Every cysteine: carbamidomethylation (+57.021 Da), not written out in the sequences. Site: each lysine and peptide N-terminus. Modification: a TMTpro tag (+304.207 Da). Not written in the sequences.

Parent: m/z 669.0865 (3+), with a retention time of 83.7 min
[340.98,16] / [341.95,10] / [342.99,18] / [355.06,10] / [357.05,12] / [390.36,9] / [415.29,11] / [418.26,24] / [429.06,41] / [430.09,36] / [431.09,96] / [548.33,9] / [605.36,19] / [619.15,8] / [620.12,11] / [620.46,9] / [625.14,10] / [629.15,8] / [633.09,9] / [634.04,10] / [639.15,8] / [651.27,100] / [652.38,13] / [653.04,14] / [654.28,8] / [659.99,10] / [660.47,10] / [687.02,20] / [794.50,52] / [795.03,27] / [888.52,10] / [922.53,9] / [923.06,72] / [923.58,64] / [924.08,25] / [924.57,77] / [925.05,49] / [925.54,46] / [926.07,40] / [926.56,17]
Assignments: y2 +PK at 548.33, y3 +G at 605.36, y12 2+ at 794.50, b1 +L at 418.26, b5 2+ at 415.29, a1 at 390.36
Ranking: {"LPTGRPLLTFGPK": "probable, 90%"}
PTMs: only the fixed ones; Theoretical neutral mass: 2004.2381 Da; Precursor error: -0.2 ppm; Bonds covered: 4 of 12; From protein: Uncharacterized protein (KY5_4746c, A0A291QE59); Position in protein: 436-448; Organism: Streptomyces formicae

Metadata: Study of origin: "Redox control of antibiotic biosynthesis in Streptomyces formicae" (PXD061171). Material from Streptomyces formicae was analysed. Experimental condition: material: whole-cell biomass; medium: SFM agar; time: 5 days growth. The proteins had been digested by trypsin. Acquisition details: instrument Orbitrap Eclipse, fragmentation CID. Fragment m/z values are accurate only to about 0.5.